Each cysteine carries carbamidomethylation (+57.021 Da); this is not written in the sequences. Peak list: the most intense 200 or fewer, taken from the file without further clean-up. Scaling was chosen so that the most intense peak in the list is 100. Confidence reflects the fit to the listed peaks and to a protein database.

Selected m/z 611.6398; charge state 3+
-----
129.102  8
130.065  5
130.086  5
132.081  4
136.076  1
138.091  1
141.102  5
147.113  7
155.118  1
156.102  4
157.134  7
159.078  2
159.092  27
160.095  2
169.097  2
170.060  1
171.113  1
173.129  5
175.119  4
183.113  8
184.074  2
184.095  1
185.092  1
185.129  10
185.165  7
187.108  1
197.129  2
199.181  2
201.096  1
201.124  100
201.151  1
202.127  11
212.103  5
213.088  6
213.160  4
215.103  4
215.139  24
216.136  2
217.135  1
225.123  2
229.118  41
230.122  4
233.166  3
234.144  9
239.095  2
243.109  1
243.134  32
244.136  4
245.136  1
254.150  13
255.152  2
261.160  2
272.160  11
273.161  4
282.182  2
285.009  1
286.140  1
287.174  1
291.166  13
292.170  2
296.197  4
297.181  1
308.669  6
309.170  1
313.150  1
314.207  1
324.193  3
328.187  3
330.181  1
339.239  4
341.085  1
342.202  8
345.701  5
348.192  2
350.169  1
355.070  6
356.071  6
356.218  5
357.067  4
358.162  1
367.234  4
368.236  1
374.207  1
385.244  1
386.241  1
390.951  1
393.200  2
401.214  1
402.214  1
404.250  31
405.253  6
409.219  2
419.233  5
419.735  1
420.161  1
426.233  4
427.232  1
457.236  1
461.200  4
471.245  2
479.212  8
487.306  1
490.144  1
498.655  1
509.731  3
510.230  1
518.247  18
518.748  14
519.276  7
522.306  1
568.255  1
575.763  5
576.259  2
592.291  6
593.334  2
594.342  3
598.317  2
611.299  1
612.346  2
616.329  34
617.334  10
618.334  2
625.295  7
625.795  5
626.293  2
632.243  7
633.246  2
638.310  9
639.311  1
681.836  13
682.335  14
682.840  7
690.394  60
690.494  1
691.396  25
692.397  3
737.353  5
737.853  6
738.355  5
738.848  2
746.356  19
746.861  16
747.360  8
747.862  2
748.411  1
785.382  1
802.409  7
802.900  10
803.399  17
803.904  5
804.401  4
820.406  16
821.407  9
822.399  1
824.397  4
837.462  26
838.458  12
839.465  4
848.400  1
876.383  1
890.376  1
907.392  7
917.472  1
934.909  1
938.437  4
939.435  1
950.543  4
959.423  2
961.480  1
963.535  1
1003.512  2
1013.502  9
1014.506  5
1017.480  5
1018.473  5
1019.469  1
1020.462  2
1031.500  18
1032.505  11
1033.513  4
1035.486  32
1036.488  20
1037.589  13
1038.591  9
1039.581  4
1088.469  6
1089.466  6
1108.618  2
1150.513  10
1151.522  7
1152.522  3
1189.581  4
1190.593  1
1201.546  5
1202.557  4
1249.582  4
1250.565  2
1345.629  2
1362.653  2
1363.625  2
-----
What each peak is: nothing assigned
ID: not identified
Precursor neutral mass: 1831.898 Da

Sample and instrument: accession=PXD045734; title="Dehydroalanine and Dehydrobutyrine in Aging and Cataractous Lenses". organism=Homo sapiens. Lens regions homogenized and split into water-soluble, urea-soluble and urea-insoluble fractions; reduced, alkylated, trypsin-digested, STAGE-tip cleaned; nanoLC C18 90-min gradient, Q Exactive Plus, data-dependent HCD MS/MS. Sample conditions: material: lens fiber cells; extract: urea-insoluble fraction. The proteins had been digested by trypsin. Fragmentation technique: HCD.